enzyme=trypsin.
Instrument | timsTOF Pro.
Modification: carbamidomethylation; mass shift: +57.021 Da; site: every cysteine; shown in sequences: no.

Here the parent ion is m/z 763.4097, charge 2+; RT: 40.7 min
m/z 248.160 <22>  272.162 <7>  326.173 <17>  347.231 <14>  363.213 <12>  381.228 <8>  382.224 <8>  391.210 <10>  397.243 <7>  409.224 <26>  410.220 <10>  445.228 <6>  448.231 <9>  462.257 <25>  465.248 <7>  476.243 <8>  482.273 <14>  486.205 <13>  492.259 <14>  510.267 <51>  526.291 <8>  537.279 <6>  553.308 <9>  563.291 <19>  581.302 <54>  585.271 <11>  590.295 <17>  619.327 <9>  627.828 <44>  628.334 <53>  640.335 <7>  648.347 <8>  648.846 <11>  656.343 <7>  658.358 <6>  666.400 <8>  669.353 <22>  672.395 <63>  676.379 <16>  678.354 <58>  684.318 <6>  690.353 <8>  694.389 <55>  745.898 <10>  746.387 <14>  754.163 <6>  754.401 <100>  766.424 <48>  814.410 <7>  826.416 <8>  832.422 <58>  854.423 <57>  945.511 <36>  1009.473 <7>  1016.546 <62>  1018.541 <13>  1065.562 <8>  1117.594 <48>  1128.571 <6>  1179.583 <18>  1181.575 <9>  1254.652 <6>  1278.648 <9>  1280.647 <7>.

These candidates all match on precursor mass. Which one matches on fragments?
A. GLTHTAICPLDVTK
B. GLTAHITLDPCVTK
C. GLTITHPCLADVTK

It's A: GLTHTAICPLDVTK.

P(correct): 99%
Ion assignments: 248.160 y2, 272.162 b3, 326.173 internal-PLD, 347.231 y3, 381.228 a4, 391.210 b4-H2O, 409.224 b4, 445.228 y4-NH3, 462.257 y4, 476.243 b9++, 482.273 a5, 486.205 internal-CPLD, 492.259 b5-H2O, 510.267 b5, 526.291 internal-PLDVT, 553.308 a6, 563.291 b6-H2O, 581.302 b6, 590.295 b11++, 627.828 y11++, 628.334 y11++ M+1, 669.353 y12-H2O++, 672.395 y6, 676.379 b7-H2O, 678.354 y12++, 690.353 b13++, 694.389 b7, 754.401 p-H2O++, 814.410 y7-H2O, 832.422 y7, 854.423 b8, 945.511 y8, 1016.546 y9, 1117.594 y10, 1179.583 b11, 1254.652 y11, 1278.648 b12